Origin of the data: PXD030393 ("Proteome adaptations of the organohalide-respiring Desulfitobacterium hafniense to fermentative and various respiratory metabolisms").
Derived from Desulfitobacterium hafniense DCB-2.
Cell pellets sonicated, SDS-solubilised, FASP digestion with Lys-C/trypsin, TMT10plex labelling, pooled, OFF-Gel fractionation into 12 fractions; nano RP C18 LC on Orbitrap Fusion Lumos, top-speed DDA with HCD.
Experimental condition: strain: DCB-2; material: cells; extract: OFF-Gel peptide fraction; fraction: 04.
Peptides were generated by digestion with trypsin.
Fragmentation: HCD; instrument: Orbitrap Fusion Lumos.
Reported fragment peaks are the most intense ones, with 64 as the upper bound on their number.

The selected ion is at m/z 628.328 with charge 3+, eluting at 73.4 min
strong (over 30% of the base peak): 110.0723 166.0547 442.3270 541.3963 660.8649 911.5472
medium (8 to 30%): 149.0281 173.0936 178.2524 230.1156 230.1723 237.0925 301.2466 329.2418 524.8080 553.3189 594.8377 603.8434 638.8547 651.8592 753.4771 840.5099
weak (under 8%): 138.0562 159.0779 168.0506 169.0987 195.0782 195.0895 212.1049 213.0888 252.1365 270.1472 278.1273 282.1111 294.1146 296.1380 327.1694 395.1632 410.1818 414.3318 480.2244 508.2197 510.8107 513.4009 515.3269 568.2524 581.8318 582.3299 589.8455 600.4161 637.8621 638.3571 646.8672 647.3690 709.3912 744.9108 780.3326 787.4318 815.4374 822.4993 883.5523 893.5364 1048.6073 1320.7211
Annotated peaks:
- y1, 166.0547
- y2, 237.0925
- y3, 294.1146
- y4, 395.1632
- b1, 329.2418
- b2, 442.3270
- b3, 541.3963
- b5, 753.4771
- b6, 840.5099
- b7, 911.5472
- b8, 1048.6073
- b8²⁺, 524.8080
- b9²⁺, 553.3189
- b10²⁺, 603.8434
- b11, 1320.7211
- b11²⁺, 660.8649
- b12²⁺, 709.3912
- b13²⁺, 744.9108
- y2-CH4SO, 173.0936
- y3-CH4SO, 230.1156
- b6-H2O, 822.4993
- b7-H2O, 893.5364
- b10-H2O²⁺, 594.8377
- b11-H2O²⁺, 651.8592
- b15-NH3²⁺, 815.4374
- a1, 301.2466
- a2, 414.3318
- a3, 513.4009
- a7, 883.5523
- int SA, 159.0779
- int PA, 169.0987
- int HG, 195.0895
- int NP, 212.1049
- int PD, 213.0888
- int PAT-H2O, 252.1365
- int PAT, 270.1472
- int SAH-H2O, 278.1273
- int SAH, 296.1380
- int PATG, 327.1694
- int HGTN, 410.1818
- int PDSAH, 508.2197
- imm(H), 110.0723
- cleaved tag, 230.1723
Peptide matches:
- (tmt)-VIVPDSAHGTNPATGAM(ox)	very strong, 99%
Mods: a TMT 6/10/11-plex tag on the N-terminus and oxidation on M17
Elemental formula: C77[13C]4H132N21[15N]O27S
Source protein: Probable glycine dehydrogenase (decarboxylating) subunit 2 (gcvPB, B8FT30)
Residues: 165-181
Organism: Desulfitobacterium hafniense
Observed mass: 1881.962 Da
Specificity: one end was not made by the enzyme